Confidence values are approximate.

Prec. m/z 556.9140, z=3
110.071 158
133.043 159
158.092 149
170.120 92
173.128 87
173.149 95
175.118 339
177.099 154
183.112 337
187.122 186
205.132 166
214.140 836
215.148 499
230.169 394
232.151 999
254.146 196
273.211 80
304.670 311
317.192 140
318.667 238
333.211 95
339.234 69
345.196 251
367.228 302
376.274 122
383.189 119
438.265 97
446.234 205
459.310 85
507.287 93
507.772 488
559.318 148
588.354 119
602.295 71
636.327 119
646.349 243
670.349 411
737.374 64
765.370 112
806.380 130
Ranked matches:
1) [TMT6plex]-HAS[Phospho]EEC[Carbamidomethyl]SLEAAR - 99%
Matched intensity: 38% | Bonds covered: 8 of 11 | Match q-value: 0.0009 | Protein's organism: Homo sapiens | Residues whose order the peaks leave open: S3-E5
Ions assigned: imm H 110.071, imm C(cam) 133.043, y1-NH3 158.092, y1 175.118, tag ion 230.169, b3-H3PO4++ 254.146, y3 317.192, b4-H3PO4++ 318.667, a1 339.234, b1 367.228, b5-H3PO4++ 383.189, b2 438.265, y4 446.234, b3-H3PO4 507.287, y5 559.318, b4-H3PO4 636.327, y6 646.349, b5-H3PO4 765.370, y7 806.380

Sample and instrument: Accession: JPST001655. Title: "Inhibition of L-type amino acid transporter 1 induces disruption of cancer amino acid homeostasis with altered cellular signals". Taxon: Homo sapiens. The sample: material: biliary tract cancer cells; strain: KKU-100; time: 15 min; extract: Fe(III)-IMAC phosphopeptide enrichment. Digestion: trypsin. Run on Q Exactive.